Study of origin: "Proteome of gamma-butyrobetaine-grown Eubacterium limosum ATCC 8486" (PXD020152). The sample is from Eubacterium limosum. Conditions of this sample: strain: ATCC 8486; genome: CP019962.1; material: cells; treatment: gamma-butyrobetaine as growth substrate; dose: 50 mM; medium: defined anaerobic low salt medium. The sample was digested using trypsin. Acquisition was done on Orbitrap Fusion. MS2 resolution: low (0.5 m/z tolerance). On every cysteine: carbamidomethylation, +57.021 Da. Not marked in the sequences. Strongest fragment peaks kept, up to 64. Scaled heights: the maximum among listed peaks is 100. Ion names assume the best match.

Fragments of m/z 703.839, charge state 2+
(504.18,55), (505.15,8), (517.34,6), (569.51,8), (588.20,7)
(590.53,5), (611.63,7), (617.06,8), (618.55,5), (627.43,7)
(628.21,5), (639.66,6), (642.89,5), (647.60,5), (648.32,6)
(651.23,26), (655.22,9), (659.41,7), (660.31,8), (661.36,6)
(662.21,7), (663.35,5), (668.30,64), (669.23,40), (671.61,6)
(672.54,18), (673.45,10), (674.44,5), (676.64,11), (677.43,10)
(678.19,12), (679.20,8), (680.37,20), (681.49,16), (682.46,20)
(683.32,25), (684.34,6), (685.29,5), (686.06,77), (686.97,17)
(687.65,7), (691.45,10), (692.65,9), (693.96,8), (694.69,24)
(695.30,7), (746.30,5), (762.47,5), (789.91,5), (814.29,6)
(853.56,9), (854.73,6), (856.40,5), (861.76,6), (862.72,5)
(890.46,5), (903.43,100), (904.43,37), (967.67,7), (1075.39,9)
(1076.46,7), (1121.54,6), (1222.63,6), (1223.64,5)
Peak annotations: y8 at 903.43, b5 at 504.18, y8+i at 904.43, parent-H2O^2 at 694.69, y12^2 at 655.22, y10 at 1075.39, b5+i at 505.15, y10+i at 1076.46, y5 at 588.20, y6 at 659.41, y11 at 1222.63, y4 at 517.34, y11+i at 1223.64, b9 at 890.46
Suggested sequence: PSFGDPFAANVER (prob. 0.99)
Molecular formula: C63H91N17O20
Theoretical neutral mass: 1405.6626 Da
Explained intensity: 32%
Backbone bonds with an ion: 7 of 12
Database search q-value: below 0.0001